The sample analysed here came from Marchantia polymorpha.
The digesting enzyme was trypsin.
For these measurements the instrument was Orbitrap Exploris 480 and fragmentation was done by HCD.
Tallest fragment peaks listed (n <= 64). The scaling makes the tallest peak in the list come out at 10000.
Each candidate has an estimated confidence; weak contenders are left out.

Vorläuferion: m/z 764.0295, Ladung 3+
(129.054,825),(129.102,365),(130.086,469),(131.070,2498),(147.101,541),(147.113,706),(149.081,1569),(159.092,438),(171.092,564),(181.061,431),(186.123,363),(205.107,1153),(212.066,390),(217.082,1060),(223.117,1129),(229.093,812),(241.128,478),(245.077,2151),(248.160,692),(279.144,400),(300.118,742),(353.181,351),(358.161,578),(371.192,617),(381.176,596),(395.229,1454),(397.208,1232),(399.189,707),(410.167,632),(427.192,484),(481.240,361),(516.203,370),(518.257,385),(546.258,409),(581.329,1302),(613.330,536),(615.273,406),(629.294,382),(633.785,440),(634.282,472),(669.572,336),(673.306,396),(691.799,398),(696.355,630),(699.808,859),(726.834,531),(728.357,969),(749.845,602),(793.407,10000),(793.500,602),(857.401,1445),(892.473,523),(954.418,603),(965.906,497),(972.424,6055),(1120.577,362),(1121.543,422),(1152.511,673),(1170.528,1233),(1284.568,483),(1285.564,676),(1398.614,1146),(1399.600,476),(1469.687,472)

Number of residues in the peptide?
It has 20 residues.

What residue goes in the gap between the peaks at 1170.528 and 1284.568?
The step is 114.040; asparagine (N) has residue mass 114.043 and matches it.

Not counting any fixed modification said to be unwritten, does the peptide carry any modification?
None to report.

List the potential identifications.
DEIVREDDPTNNVPDSVFTK
Estimated confidence: 99%
Alternative assignments: nothing close

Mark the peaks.
129.102 is y1-H2O+; 130.086 is y1-NH3+; 147.113 is y1+; 217.082 is a2+; 229.093 is internal NN; 245.077 is b2+; 248.160 is y2+; 300.118 is internal PDS; 358.161 is b3+; 395.229 is y3+; 397.208 is y7++; 399.189 is internal VPDS; 427.192 is internal PTNN; 516.203 is internal REDD; 546.258 is internal PDSVF; 581.329 is y5+; 613.330 is b5+; 633.785 is b11-H2O++; 634.282 is b11-H2O++ isotope; 696.355 is y6+; 699.808 is b12++; 793.407 is y7+; 857.401 is b7+; 892.473 is y8+; 954.418 is b8-H2O+; 972.424 is b8+; 1152.511 is b10-H2O+; 1170.528 is b10+; 1284.568 is b11+; 1285.564 is b11+ isotope; 1398.614 is b12+

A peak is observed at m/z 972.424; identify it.
Ion b8+ is the peak at m/z 972.424: the first 8 residues (DEIVREDD), charge 1+.

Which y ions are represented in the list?
y1, y2, y3, y5, y6, y7 and y8.

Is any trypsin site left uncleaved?
1, located after R5.

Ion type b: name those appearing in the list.
b2, b3, b5, b7, b8, b10, b11 and b12.